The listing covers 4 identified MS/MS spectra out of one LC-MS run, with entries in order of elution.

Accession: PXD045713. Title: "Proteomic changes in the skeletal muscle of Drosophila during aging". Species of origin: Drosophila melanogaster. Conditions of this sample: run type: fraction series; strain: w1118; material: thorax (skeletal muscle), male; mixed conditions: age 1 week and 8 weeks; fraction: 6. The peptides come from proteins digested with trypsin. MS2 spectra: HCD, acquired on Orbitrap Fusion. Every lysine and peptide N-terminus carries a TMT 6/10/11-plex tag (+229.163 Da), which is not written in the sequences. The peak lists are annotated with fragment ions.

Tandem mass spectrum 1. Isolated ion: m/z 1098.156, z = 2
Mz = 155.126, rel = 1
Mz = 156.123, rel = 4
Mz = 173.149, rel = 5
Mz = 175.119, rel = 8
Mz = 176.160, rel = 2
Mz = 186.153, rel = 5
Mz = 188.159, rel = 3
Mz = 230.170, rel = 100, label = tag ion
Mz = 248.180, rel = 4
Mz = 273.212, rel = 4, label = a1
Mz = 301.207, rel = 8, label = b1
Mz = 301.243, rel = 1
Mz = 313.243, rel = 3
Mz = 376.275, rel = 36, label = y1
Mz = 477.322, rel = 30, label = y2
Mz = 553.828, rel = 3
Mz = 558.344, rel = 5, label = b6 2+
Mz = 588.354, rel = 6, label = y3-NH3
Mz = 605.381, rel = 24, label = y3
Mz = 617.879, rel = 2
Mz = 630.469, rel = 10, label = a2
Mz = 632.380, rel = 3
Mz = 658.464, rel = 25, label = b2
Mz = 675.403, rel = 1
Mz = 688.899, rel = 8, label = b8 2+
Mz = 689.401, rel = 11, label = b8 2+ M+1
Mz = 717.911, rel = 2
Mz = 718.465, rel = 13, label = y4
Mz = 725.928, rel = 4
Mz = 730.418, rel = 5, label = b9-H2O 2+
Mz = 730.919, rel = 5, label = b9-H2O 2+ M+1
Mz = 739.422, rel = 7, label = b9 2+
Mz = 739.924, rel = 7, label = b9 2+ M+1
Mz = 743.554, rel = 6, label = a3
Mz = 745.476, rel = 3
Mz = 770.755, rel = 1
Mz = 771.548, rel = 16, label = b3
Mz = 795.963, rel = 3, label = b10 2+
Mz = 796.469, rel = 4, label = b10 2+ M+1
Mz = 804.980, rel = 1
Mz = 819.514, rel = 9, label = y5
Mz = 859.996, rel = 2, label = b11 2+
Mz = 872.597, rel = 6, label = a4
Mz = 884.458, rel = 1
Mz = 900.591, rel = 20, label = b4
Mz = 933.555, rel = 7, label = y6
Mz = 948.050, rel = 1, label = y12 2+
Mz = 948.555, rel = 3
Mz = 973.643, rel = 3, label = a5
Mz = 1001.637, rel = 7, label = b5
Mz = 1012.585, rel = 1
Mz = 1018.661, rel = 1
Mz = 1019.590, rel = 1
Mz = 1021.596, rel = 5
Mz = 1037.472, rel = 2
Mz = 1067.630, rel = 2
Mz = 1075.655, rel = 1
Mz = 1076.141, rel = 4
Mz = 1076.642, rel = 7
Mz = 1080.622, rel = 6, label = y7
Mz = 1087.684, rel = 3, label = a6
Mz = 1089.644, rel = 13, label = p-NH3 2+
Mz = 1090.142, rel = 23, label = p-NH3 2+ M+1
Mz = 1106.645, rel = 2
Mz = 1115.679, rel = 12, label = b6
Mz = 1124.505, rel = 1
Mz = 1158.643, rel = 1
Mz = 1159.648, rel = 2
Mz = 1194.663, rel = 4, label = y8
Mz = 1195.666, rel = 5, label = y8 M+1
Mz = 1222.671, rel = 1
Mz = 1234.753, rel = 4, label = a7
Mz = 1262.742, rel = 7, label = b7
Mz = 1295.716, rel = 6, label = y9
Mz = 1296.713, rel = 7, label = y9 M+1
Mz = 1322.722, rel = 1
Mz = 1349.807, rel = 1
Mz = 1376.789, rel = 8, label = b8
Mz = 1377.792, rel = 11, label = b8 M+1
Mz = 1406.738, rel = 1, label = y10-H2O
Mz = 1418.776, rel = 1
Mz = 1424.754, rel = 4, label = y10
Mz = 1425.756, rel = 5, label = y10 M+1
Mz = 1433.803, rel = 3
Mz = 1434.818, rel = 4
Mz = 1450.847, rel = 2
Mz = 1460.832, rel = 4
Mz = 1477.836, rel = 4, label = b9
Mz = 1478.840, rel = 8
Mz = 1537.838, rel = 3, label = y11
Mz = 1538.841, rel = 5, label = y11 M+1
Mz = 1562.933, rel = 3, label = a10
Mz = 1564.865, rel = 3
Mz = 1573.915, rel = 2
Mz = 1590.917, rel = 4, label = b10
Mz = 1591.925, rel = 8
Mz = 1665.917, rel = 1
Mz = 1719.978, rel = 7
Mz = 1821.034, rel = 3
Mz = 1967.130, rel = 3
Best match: AKLETNFNTLQTK
Assignment confidence: almost certain
Not ruled out: n/a
Molecular formula: C90[13C]12H170N21[15N]3O28 | Explained intensity: 78% | Precursor neutral mass: 2194.297 Da

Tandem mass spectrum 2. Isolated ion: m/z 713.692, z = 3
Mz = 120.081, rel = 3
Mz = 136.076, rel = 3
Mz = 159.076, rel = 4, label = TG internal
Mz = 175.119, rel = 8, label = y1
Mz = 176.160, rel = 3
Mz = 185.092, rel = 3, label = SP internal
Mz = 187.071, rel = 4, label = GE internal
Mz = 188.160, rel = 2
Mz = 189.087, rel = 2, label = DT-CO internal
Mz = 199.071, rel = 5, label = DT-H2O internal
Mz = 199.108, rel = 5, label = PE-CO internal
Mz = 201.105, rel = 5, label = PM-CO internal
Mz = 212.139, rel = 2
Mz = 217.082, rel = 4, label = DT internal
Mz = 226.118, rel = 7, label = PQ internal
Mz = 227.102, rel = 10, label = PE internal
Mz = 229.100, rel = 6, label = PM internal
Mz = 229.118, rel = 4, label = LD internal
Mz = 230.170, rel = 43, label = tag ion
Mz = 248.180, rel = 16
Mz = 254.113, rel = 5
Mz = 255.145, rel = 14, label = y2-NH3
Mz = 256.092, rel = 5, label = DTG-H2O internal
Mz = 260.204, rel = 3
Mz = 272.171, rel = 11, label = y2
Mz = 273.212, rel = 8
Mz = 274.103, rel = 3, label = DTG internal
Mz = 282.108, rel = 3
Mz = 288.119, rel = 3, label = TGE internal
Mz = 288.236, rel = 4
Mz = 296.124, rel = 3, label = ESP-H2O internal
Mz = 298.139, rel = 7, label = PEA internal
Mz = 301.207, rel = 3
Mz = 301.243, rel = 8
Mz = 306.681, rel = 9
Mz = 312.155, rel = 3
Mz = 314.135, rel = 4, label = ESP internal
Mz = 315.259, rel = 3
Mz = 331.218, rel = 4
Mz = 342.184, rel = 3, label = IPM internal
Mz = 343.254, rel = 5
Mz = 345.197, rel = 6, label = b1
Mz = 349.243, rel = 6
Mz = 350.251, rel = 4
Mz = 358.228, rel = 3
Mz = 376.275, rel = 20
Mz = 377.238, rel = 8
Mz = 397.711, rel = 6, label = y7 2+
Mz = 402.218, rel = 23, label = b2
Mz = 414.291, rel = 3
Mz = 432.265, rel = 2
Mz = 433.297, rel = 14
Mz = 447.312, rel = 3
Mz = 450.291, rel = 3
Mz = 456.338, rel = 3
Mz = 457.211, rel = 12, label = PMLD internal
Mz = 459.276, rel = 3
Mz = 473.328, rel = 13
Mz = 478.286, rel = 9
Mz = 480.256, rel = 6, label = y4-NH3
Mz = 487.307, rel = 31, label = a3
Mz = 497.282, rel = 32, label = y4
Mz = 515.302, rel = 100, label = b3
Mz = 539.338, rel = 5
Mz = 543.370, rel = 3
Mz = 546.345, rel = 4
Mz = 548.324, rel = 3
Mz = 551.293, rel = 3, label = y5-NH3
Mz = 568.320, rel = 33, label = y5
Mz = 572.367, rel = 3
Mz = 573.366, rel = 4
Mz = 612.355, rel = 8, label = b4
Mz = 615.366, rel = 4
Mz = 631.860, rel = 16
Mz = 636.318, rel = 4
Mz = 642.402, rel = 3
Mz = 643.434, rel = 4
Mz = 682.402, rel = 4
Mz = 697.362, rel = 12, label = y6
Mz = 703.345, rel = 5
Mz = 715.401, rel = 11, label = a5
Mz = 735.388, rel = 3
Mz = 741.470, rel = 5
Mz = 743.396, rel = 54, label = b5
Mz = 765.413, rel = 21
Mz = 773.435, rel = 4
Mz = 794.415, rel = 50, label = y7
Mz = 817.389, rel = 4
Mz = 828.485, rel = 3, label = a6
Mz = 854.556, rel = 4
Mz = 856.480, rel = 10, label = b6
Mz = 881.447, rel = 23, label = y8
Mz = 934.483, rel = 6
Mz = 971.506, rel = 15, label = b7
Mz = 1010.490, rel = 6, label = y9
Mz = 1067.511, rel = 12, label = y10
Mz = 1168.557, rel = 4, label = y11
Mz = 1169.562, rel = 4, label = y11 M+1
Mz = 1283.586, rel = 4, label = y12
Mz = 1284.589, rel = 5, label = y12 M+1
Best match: DGIPMLDTGESPEAPQPR
Assignment confidence: almost certain
Not ruled out: n/a
Molecular formula: C88[13C]4H148N23[15N]O32S | Explained intensity: 69% | Precursor neutral mass: 2138.054 Da

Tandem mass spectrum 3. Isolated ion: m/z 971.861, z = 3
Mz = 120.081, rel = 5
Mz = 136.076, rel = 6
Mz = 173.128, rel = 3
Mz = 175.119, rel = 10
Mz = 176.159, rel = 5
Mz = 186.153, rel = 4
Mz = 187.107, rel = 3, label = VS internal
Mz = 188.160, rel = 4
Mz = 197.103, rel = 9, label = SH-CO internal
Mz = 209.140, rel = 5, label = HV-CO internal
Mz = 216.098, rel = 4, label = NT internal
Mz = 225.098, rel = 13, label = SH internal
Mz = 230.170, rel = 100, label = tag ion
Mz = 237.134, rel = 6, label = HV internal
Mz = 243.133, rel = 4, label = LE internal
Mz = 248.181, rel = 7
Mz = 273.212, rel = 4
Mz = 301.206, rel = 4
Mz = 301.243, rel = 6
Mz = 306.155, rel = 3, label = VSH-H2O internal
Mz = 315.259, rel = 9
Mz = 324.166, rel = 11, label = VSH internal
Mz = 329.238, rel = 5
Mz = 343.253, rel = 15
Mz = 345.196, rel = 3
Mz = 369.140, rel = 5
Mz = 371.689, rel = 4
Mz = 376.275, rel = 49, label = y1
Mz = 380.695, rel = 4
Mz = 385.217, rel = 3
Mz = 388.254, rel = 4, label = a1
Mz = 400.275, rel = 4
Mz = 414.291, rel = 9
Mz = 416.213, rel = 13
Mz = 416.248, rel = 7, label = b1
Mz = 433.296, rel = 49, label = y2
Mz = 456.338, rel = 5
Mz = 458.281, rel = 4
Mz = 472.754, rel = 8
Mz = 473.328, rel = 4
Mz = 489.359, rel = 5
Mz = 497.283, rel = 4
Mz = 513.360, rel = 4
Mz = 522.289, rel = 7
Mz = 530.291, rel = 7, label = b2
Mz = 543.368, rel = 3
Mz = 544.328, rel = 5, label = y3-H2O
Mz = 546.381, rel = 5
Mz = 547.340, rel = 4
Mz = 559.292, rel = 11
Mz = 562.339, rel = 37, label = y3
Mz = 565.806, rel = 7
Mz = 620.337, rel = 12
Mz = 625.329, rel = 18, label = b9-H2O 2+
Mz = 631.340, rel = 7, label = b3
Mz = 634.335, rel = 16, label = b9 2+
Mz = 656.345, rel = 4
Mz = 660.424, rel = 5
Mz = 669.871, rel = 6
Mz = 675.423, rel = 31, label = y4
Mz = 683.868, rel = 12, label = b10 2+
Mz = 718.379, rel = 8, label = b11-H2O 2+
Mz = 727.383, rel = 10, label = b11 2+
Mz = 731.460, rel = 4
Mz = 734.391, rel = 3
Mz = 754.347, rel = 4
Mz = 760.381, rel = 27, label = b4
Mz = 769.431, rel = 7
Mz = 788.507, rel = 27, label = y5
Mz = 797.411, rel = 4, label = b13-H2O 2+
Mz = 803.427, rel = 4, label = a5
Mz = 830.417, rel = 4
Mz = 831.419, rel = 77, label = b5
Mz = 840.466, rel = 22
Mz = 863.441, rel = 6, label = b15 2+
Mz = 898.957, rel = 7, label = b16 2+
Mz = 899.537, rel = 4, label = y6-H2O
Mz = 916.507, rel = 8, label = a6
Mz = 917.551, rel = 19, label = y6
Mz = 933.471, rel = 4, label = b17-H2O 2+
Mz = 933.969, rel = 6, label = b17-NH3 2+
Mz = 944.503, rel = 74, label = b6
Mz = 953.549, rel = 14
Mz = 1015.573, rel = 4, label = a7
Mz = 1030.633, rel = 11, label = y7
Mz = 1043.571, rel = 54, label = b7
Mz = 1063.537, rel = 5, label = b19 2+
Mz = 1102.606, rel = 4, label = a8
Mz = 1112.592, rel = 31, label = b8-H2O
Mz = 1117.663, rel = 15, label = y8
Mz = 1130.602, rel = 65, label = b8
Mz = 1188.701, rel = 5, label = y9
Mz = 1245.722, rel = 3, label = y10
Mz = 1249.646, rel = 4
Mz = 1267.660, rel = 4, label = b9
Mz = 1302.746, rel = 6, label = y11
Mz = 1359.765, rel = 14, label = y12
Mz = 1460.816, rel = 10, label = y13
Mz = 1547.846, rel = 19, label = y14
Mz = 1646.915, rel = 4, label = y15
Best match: WNTEALVSHVSTGGGASLELLEGK
Assignment confidence: almost certain
Not ruled out: n/a
Molecular formula: C123[13C]8H211N31[15N]2O41 | Explained intensity: 76% | Precursor neutral mass: 2912.561 Da

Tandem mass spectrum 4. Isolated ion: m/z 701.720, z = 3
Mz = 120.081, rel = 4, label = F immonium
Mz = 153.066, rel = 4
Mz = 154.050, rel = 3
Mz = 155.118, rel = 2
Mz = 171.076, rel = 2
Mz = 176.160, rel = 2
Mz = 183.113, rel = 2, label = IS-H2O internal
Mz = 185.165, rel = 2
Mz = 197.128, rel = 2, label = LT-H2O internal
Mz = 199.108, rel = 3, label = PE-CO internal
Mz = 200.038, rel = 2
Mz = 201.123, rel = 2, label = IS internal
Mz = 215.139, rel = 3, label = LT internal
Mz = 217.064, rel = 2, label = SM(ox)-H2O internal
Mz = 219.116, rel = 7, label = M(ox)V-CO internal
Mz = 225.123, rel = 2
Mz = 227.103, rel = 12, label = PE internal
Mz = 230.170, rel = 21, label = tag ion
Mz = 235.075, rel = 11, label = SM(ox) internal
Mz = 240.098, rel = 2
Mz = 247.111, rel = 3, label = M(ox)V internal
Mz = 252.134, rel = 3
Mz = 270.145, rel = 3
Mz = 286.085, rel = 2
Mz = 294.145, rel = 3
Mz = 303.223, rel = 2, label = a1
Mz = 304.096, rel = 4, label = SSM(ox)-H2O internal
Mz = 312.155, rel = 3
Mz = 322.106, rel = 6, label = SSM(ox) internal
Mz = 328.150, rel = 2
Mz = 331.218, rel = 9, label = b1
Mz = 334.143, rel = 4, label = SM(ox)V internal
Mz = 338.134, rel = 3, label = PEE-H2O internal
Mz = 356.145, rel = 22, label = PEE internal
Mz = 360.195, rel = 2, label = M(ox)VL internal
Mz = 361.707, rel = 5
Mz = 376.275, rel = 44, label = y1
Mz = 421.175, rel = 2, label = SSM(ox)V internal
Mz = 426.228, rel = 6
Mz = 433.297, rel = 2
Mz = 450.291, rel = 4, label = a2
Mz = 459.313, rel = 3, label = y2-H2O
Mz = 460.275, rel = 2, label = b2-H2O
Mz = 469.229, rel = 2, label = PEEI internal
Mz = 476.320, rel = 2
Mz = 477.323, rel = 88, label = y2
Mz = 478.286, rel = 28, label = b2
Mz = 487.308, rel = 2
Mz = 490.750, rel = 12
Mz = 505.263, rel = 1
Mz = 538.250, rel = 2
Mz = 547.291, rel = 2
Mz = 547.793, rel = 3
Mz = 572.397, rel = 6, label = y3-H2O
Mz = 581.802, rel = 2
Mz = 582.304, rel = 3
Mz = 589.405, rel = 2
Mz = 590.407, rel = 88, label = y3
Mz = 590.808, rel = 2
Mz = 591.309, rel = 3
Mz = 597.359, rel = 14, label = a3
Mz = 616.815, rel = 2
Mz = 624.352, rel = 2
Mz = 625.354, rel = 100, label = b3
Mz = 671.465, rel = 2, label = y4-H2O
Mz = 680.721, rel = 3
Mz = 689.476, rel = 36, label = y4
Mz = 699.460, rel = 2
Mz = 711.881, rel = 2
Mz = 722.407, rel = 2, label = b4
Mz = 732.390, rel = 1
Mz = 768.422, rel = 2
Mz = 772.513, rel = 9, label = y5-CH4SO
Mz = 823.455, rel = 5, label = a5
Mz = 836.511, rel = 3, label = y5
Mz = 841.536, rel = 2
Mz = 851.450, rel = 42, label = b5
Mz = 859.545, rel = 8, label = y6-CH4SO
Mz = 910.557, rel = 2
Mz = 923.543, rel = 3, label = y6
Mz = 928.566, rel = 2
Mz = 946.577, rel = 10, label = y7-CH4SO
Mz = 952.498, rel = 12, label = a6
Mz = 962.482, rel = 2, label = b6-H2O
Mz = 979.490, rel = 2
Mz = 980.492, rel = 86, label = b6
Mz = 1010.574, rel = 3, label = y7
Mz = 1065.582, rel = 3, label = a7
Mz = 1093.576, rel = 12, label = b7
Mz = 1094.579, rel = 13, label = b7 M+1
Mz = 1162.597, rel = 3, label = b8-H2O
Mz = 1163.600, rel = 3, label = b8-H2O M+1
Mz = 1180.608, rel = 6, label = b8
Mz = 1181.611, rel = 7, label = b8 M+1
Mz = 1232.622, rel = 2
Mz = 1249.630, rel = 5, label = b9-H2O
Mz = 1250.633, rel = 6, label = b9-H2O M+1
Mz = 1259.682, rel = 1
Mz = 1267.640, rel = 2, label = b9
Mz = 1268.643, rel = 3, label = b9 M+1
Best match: TFFPEEISSM(ox)VLTK
Assignment confidence: almost certain
Not ruled out: n/a
Molecular formula: C91[13C]8H157N17[15N]2O28S | Explained intensity: 88% | Precursor neutral mass: 2102.138 Da